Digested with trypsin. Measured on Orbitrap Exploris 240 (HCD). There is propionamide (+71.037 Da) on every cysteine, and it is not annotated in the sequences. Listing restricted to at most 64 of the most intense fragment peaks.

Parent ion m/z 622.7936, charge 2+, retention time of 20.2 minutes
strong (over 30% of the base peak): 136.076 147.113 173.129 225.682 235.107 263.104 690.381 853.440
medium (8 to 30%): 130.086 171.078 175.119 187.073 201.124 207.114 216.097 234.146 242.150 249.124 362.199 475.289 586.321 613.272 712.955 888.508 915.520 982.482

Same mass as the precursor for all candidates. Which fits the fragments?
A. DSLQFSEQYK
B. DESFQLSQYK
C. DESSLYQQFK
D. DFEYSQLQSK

Answer: D, DFEYSQLQSK. Match counts for b and y ions: 1 for A, 1 for B, 1 for C and 8 for D.

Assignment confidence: firm
Peak labels: 147.113 (y(1)), 234.146 (y(2)), 362.199 (y(3)), 475.289 (y(4)), 690.381 (y(6)), 853.440 (y(7)), 982.482 (y(8)), 263.104 (b(2)), 130.086 (y(1)-NH3), 586.321 (y(5)-NH3), 235.107 (a(2)), 216.097 (int(SQ)), 242.150 (int(QL)), 136.076 (immonium Y)